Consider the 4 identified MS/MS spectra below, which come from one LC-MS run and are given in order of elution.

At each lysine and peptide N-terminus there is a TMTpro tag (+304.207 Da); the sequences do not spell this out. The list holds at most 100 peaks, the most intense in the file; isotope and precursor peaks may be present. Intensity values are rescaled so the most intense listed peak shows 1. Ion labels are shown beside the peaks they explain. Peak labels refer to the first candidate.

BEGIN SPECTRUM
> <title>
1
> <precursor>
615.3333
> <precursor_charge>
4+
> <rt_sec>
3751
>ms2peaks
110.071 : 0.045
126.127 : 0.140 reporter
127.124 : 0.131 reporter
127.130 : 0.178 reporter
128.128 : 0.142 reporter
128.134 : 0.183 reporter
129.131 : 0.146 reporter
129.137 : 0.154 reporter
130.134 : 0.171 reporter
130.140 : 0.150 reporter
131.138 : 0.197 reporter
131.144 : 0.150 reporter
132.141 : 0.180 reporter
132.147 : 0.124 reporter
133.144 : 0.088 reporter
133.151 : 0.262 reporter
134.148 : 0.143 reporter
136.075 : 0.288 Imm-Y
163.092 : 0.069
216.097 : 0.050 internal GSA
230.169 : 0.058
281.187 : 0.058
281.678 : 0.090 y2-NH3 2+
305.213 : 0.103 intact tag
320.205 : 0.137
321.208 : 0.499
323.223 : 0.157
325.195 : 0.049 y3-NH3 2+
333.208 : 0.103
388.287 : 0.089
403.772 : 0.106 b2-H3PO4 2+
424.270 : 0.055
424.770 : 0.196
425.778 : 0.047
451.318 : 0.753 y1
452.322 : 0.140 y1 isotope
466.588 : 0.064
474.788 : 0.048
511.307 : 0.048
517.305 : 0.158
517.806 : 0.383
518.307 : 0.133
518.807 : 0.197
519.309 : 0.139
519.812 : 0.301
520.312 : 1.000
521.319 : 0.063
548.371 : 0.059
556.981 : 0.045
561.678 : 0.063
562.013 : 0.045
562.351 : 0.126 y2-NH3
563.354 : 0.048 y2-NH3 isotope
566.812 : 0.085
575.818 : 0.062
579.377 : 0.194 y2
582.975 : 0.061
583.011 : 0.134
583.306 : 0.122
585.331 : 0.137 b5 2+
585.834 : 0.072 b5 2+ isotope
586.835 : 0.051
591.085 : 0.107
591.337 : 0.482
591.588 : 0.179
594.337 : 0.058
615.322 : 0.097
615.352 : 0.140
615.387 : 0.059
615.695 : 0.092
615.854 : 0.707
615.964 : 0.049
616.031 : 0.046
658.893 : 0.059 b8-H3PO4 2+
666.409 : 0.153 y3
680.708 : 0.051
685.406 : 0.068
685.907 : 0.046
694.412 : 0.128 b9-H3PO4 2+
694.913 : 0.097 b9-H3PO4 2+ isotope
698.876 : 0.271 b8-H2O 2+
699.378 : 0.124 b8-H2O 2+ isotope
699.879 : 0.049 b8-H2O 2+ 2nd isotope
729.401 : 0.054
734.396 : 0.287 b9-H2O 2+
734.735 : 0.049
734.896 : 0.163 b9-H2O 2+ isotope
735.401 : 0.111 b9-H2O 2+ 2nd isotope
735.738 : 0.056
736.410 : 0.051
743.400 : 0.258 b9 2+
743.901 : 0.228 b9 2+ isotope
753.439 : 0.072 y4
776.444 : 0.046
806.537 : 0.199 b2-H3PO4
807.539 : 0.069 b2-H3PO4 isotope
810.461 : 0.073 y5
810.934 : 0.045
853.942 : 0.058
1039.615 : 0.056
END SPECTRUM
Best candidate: KS[Phospho]PPATGSAYGSSQK (99%)
Modified residues: phosphorylation on S2; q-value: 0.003; Observed mass: 2457.304 Da; Stretches of unproven order: K1-A5, T6-A9

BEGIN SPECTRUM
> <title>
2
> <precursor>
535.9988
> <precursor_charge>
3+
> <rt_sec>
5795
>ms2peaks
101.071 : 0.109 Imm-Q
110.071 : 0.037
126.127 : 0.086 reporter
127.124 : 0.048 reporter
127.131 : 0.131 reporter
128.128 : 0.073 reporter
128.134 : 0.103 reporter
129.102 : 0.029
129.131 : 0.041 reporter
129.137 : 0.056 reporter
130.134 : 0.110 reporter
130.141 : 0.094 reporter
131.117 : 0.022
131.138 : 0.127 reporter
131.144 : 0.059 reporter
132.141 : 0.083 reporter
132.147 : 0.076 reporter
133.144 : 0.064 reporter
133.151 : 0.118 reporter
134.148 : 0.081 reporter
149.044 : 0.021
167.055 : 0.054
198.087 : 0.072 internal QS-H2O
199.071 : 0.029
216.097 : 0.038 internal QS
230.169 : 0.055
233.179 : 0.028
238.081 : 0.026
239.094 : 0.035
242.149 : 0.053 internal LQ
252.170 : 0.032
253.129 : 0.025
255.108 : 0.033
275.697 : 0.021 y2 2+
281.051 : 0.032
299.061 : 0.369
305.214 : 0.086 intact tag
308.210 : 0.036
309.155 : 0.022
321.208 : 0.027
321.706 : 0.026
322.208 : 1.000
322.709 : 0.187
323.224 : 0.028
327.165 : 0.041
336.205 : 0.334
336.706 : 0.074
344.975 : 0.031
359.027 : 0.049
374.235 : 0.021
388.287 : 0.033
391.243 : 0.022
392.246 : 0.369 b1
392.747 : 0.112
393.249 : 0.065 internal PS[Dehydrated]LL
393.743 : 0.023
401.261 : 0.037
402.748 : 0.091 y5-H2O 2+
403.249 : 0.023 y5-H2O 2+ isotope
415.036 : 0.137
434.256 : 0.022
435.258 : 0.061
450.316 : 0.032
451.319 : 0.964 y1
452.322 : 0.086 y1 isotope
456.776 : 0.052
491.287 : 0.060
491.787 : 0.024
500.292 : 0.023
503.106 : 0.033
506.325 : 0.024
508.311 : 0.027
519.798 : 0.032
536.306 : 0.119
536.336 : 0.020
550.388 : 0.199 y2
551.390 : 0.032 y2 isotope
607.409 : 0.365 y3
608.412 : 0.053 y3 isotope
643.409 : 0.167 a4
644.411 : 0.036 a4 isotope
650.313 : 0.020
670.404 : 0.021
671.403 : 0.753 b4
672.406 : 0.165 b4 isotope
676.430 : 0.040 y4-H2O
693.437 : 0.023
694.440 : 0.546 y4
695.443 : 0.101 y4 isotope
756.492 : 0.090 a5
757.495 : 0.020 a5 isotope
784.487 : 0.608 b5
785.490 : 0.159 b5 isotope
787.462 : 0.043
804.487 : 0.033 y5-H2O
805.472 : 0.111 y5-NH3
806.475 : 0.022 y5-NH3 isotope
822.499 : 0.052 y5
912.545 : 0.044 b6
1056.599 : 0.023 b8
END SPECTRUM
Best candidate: SPS[Dehydrated]LLQSGVK (85%)
Modified residues: dehydration on S3; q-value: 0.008; Observed mass: 1604.975 Da; Stretches of unproven order: P2-L4

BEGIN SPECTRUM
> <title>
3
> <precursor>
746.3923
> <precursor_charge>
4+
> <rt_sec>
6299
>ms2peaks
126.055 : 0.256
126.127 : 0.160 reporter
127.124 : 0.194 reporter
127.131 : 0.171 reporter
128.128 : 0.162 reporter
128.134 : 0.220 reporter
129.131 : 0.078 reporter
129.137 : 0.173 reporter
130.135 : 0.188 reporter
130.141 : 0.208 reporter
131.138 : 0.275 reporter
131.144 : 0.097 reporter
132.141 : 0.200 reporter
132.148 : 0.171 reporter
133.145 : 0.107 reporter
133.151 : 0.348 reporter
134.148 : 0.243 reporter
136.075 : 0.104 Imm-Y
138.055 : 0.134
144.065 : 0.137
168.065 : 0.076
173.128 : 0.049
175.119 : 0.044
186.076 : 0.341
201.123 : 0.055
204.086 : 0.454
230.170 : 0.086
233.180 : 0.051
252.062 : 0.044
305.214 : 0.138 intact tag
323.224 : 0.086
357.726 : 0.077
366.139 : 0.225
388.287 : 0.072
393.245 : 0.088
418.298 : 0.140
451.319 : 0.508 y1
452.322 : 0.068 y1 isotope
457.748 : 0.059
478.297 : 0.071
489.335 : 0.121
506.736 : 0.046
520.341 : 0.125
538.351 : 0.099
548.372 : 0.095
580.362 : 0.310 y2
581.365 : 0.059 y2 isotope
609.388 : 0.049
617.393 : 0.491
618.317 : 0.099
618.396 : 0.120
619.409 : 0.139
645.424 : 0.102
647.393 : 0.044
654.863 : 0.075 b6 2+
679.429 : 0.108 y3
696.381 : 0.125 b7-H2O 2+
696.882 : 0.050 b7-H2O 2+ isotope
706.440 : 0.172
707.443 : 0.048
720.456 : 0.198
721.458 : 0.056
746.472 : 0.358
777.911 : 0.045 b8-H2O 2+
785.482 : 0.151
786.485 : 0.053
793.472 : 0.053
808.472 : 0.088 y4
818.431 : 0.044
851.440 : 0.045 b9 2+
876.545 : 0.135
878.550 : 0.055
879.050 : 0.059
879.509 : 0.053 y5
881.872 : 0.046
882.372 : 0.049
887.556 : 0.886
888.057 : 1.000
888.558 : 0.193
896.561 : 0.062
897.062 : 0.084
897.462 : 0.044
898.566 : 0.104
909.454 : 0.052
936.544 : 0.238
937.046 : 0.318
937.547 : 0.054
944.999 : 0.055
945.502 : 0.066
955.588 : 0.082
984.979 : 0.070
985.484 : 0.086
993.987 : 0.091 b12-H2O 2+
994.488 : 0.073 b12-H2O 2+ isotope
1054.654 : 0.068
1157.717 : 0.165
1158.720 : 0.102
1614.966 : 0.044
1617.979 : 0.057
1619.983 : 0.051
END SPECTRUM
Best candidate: KAS[Phospho]IGYTYEDSTVAEVEK (90%)
Modified residues: phosphorylation on S3; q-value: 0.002; Observed mass: 2981.540 Da; Stretches of unproven order: K1-Y6, T7-E9, D10-V13

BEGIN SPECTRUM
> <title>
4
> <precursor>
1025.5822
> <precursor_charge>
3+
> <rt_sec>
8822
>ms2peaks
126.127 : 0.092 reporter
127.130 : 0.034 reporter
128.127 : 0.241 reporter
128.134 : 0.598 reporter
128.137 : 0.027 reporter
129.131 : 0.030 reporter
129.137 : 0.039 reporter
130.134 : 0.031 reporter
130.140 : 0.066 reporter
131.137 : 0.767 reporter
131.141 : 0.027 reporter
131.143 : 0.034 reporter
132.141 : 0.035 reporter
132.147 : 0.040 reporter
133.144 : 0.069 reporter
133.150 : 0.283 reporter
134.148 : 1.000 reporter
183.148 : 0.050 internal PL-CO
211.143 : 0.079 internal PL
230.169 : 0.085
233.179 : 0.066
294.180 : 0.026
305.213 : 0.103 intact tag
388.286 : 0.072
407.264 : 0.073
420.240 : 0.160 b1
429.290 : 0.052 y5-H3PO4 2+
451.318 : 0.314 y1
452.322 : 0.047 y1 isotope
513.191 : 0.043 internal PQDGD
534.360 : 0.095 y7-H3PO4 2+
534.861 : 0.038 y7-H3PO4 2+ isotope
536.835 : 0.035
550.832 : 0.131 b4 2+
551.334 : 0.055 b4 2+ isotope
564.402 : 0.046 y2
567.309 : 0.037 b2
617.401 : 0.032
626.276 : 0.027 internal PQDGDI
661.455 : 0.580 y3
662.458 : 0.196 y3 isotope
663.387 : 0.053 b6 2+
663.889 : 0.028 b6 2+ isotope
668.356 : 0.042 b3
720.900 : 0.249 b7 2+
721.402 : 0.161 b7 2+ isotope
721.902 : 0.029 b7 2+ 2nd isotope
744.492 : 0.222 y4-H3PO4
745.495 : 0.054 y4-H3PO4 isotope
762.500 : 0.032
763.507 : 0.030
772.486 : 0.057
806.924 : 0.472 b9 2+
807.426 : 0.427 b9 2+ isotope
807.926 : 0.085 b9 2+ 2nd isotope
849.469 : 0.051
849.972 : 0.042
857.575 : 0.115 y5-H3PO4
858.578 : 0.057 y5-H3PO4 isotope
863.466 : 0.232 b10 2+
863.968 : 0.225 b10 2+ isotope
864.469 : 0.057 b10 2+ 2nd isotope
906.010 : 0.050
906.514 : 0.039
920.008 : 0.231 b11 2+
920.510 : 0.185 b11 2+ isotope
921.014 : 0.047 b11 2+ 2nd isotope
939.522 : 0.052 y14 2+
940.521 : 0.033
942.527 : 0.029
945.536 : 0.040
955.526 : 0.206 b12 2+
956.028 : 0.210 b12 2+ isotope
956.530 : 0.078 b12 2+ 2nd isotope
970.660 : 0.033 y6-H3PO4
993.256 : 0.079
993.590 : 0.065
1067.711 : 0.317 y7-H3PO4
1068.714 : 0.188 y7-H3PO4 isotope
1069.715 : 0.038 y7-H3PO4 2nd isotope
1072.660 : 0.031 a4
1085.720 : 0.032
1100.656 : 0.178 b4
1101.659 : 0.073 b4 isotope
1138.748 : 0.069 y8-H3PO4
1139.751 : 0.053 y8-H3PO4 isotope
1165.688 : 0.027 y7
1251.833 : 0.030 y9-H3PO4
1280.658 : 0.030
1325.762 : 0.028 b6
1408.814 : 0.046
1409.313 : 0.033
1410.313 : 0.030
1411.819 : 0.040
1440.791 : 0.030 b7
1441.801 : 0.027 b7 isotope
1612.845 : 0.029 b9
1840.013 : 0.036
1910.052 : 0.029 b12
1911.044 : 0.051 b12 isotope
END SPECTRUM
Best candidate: DFTKPQDGDIIAPLIT[Phospho]PLK (98%)
Modified residues: phosphorylation on T16; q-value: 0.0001; Observed mass: 3073.725 Da; Stretches of unproven order: G8-D9, P13-T16

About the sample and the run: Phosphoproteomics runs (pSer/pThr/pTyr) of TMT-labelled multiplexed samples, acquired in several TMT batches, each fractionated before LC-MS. Proteins were subjected to digestion with trypsin. Fragmentation method: HCD.